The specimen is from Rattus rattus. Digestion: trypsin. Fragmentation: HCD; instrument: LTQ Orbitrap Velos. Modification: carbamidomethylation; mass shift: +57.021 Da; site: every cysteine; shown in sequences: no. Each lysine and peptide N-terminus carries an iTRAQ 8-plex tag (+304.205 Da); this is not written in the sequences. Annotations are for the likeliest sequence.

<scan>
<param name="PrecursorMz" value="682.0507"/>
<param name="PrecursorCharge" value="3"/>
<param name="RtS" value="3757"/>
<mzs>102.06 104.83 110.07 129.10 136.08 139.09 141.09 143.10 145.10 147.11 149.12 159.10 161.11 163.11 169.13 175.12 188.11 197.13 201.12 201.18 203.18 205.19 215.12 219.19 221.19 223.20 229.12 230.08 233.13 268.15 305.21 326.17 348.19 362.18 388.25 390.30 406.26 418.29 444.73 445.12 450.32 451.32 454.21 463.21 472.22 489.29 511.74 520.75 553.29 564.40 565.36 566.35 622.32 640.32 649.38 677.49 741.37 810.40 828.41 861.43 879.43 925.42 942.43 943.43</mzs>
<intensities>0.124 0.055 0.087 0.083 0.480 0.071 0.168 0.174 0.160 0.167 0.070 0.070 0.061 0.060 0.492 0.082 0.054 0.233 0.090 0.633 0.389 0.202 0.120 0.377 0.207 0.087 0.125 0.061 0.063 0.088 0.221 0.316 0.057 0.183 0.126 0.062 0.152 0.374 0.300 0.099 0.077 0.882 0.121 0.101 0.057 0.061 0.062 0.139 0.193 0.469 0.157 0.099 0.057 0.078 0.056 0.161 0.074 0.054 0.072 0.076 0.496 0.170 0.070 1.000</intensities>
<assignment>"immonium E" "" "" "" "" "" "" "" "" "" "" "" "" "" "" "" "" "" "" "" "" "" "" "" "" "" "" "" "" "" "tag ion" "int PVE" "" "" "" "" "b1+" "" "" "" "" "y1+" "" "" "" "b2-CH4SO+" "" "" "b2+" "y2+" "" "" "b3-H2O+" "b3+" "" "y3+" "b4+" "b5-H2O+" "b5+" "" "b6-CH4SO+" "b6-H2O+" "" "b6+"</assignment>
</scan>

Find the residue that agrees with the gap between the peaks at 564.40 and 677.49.
The residue mass of leucine or isoleucine (L/I) is 113.08, which matches the gap of 113.09.

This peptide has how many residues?
Peptide length = 13 residues.

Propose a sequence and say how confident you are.
#1 TM[Oxidation]STSDPVEVLIK (99%)

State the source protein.
Protein LYRIC (Mtdh, Q9Z1W6, Rattus norvegicus), residues 491 to 503.

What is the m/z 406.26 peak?
Peak at m/z 406.26, assigned b1+: the first residue (T), charge 1+.